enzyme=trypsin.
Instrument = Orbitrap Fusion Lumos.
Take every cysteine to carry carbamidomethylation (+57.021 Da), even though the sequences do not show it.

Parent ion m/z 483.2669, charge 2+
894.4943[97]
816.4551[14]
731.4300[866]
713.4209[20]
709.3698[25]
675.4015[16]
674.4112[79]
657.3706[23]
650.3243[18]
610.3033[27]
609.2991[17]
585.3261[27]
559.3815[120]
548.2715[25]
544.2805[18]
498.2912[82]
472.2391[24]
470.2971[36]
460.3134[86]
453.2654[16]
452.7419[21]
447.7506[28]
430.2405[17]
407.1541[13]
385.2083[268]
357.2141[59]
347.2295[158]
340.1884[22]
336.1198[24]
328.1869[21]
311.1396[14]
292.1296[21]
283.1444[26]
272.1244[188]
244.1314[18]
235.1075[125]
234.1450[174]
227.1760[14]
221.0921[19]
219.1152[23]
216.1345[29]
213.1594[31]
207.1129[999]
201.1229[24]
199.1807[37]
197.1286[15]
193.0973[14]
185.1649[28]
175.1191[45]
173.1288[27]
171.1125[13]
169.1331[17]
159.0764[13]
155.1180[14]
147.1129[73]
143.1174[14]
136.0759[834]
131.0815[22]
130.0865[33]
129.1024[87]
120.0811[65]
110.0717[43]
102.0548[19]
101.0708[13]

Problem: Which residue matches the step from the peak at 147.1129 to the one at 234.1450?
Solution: The gap is 87.0321, which matches serine (S), residue mass 87.0320.

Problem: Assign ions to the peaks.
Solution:
207.11,a2
731.43,y7
136.08,immonium Y
385.21,internal GDVL
272.12,internal GDV
234.15,y2
347.23,y3
235.11,b2
559.38,y5
894.49,y8
129.10,y1-H2O
460.31,y4
674.41,y6
147.11,y1
357.21,y7-H2O^2
199.18,internal LI-CO
130.09,y1-NH3
213.16,internal VL
216.13,y2-H2O
185.16,internal VL-CO
447.75,y8^2
173.13,internal IS-CO
336.12,internal YGD
201.12,internal IS
292.13,b3
328.19,internal DVL
713.42,y7-H2O
221.09,internal YG
227.18,internal LI
193.10,internal YG-CO
407.15,b4

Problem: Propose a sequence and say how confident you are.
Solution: AYGDVLISK
Confidence in the match: 0.99

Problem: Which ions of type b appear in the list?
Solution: b2, b3 and b4.

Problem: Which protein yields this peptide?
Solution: Maltose/maltodextrin import ATP-binding protein MalK (malK, Q9KL04), residues 12 to 20.